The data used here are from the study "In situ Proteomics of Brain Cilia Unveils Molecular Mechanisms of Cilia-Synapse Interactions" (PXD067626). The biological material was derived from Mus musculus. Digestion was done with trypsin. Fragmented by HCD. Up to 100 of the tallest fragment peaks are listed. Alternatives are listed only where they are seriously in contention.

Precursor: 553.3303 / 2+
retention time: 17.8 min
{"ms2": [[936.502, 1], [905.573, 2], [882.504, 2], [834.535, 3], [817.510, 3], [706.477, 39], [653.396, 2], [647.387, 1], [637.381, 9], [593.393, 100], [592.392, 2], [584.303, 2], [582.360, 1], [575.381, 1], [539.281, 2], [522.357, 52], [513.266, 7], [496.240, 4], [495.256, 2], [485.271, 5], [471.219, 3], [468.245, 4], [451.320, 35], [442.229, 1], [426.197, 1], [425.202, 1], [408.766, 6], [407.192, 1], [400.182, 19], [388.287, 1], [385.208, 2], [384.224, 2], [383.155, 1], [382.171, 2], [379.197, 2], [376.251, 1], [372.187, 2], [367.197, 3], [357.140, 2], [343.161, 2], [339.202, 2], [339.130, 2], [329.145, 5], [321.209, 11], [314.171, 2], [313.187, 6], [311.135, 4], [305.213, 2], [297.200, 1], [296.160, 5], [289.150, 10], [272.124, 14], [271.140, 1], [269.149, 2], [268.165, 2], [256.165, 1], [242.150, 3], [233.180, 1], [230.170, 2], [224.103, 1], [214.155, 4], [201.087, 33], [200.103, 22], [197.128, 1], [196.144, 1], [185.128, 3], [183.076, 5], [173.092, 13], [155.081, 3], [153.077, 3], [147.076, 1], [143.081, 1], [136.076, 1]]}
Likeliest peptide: AEAQIAAK[TMTpro], secure, 99%
Modified residues: a TMTpro tag on K8; Molecular formula: C42[13C]7H85N11[15N]2O15; Calculated mass: 1104.6464 Da; Mass error: -0.3 ppm; Organism: Mus musculus; Stretches of unproven order: A1-E2
What each peak is: 451.320 is y1, 522.357 is y2, 593.393 is y3, 706.477 is y4, 834.535 is y5, 905.573 is y6, 201.087 is b2, 272.124 is b3, 400.182 is b4, 513.266 is b5, 584.303 is b6, 575.381 is y3-H2O, 817.510 is y5-NH3, 183.076 is b2-H2O, 382.171 is b4-H2O, 383.155 is b4-NH3, 495.256 is b5-H2O, 496.240 is b5-NH3, 173.092 is a2, 372.187 is a4, 485.271 is a5, 143.081 is int. AA, 185.128 is int. IA, 200.103 is int. AQ, 214.155 is int. QI-CO, 242.150 is int. QI, 256.165 is int. IAA, 311.135 is int. EAQ-H2O, 313.187 is int. AQI, 329.145 is int. EAQ, 384.224 is int. AQIA, 442.229 is int. EAQI, 305.213 is intact tag